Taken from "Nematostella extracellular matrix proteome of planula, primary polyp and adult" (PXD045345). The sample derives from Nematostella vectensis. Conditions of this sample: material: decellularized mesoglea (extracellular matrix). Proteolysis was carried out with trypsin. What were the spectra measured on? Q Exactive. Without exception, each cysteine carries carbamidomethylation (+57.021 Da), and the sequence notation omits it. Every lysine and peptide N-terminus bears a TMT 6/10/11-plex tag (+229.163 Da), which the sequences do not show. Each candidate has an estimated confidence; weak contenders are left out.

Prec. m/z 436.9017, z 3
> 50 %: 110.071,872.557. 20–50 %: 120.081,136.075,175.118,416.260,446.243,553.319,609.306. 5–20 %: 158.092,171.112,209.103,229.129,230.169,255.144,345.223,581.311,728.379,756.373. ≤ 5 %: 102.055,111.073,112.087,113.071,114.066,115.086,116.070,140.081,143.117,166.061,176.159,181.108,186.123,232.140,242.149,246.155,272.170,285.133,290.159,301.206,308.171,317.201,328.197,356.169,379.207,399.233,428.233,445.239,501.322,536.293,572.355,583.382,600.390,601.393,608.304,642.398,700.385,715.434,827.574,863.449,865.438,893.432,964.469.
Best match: SEYFHAVAR
Assignment confidence: 0.99
Modifications: only the fixed ones
Elemental formula: C57[13C]4H90N15[15N]O16
Mass error: +0.6 ppm
Intensity explained: 83%
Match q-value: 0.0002
Protein: Uncharacterized protein (NEMVEDRAFT_v1g212709, A7SIA9)
Protein positions: 386-394
Taxon: Nematostella vectensis
Peak labels: 102.055 is imm. E, 110.071 is imm. H, 111.073 is imm. H+i, 112.087 is imm. R-17, 120.081 is imm. F, 136.075 is imm. Y, 143.117 is int(AV-28), 158.092 is y1-17, 171.112 is int(AV), 175.118 is y1, 181.108 is int(HA-28), 209.103 is int(HA), 229.129 is y2-17, 230.169 is tag ion, 242.149 is int(AVA), 246.155 is y2, 285.133 is int(FH), 308.171 is int(HAV), 317.201 is b1, 328.197 is y3-17, 345.223 is y3, 356.169 is int(FHA), 379.207 is int(HAVA), 399.233 is y4-17, 416.260 is y4, 428.233 is b2-18, 446.243 is b2, 536.293 is y5-17, 553.319 is y5, 581.311 is a3, 609.306 is b3, 700.385 is y6, 728.379 is a4, 756.373 is b4, 863.449 is y7, 865.438 is a5, 893.432 is b5, 964.469 is b6